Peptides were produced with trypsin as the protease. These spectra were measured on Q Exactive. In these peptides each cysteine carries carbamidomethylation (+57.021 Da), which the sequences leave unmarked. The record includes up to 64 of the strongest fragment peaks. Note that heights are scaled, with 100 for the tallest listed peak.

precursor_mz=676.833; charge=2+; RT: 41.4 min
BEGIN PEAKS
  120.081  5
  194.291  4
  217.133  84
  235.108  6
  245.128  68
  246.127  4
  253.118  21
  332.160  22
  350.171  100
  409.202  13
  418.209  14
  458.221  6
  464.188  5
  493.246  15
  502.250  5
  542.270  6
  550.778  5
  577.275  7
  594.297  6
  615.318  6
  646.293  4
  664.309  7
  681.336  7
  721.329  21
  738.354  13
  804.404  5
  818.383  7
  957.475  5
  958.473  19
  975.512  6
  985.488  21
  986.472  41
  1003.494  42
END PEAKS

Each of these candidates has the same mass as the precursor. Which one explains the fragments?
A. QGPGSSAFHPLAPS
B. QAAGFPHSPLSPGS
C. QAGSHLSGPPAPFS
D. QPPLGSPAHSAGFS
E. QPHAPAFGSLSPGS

Result: C, QAGSHLSGPPAPFS. b and y ion matches: 0 for A, 1 for B, 11 for C, 2 for D and 0 for E.

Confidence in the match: confident
Peaks accounted for: y2 = 253.118; y3 = 350.171; y6 = 615.318; y12++ = 577.275; b6 = 594.297; b7 = 681.336; b8 = 738.354; b9++ = 418.209; b11 = 1003.494; b11++ = 502.250; b12++ = 550.778; y2-H2O = 235.108; y3-H2O = 332.160; b5-NH3 = 464.188; b7-NH3 = 664.309; b8-NH3 = 721.329; b9-NH3 = 818.383; b9-H2O++ = 409.202; b10-NH3++ = 458.221; b11-H2O = 985.488; b11-NH3 = 986.472; b11-H2O++ = 493.246; b12-NH3++ = 542.270; internal PF-CO = 217.133; internal PF = 245.128; imm F = 120.081